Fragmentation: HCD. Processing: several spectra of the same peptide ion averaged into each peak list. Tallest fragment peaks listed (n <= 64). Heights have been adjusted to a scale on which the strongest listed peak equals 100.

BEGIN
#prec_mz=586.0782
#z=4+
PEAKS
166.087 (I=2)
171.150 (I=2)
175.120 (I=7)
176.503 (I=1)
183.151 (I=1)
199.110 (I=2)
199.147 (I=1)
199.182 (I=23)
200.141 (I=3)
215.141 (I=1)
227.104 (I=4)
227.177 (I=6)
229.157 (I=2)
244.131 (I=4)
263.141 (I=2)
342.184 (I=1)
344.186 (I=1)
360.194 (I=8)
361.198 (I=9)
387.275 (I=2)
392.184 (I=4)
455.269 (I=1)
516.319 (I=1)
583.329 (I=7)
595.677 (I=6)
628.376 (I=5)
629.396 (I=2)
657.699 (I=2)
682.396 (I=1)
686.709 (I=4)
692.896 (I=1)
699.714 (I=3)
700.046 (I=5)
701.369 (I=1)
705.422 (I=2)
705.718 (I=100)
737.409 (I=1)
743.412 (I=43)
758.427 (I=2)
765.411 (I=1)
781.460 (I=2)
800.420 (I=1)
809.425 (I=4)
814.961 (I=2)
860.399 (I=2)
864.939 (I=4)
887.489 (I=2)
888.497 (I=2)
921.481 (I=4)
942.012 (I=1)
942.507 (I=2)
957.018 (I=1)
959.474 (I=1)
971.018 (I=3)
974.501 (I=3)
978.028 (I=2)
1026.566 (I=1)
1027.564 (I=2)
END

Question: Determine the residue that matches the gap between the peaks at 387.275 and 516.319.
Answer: The difference is 129.044, which corresponds to glutamate (E), residue mass 129.043.

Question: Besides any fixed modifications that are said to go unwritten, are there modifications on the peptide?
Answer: No modifications to list.

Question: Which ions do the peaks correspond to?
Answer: 175.120 -> y1+, 199.182 -> a2+, 227.177 -> b2+, 387.275 -> y3+, 516.319 -> y4+, 595.677 -> y14+++, 628.376 -> y10++, 657.699 -> y16+++, 686.709 -> y17+++, 692.896 -> y11++, 705.718 -> y18+++, 743.412 -> y19+++, 814.961 -> y13++, 887.489 -> y7+, 942.012 -> y15-NH3++, 942.507 -> y15-NH3++ iso1, 978.028 -> b17++, 1026.566 -> y8-NH3+

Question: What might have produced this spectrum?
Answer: ILGSADRLMEVIREELELVR
Reliability: near certain, 99%

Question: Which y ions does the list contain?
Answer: y1, y3, y4, y7, y10, y11, y13, y14, y16, y17, y18 and y19.

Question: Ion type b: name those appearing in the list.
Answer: b2 and b17.